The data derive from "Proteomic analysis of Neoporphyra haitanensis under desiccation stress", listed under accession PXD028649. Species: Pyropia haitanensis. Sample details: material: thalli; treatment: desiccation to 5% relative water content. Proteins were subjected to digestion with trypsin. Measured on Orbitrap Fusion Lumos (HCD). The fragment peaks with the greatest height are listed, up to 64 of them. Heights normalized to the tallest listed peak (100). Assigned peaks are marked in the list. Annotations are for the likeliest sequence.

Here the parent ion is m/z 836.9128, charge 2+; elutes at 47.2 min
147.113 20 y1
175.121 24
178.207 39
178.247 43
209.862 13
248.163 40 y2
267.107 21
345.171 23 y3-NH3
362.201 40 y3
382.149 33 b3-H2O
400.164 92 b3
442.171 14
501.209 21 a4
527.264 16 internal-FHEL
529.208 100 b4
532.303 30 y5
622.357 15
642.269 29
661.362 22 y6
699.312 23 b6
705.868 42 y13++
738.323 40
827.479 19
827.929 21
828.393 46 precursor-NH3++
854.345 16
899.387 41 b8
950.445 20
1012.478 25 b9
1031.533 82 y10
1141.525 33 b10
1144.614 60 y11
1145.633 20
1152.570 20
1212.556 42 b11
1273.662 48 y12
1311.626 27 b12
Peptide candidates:
1. DFHELGEALEAVNTK 99%
Modifications: none
Chemical formula: C73H113N19O26
Monoisotopic mass: 1671.8104 Da
Error: +0.4 ppm
Matched intensity: 72%
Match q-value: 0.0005
Protein match: Uncharacterized protein (I4F81_005478, A0ACC3BZK3)
Observed mass: 1671.811 Da